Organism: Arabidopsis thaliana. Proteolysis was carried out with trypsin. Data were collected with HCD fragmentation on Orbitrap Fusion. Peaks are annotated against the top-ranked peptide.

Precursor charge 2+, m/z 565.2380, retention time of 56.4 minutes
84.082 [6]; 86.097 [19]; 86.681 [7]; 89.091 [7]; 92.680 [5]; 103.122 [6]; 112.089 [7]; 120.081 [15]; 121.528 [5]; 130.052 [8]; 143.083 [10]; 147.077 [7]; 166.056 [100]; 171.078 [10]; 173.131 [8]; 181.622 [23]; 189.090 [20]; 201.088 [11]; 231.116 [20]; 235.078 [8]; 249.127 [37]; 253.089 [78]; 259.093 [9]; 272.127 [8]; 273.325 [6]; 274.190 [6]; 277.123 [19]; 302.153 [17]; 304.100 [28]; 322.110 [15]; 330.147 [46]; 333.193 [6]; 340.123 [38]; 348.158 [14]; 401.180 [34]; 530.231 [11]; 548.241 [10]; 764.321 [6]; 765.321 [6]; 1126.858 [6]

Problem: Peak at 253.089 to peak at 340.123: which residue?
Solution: It works out to 87.034, which fits serine (S) (residue mass 87.032).

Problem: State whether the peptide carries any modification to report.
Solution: Yes, namely oxidation on M10.

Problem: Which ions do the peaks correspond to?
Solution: 166.056 = y1+, 253.089 = y2+, 340.123 = y3+, 277.123 = b2+, 348.158 = b3+, 548.241 = b5+, 189.090 = y2-CH4SO+, 235.078 = y2-H2O+, 322.110 = y3-H2O+, 764.321 = y7-H2O+, 330.147 = b3-H2O+, 530.231 = b5-H2O+, 249.127 = a2+, 143.083 = internal AA, 272.127 = internal AAE, 86.097 = imm(L/I), 120.081 = imm(F)

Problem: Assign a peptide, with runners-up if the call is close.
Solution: EFAAEEISSM[Oxidation], probability 99%

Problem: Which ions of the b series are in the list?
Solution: b2, b3 and b5.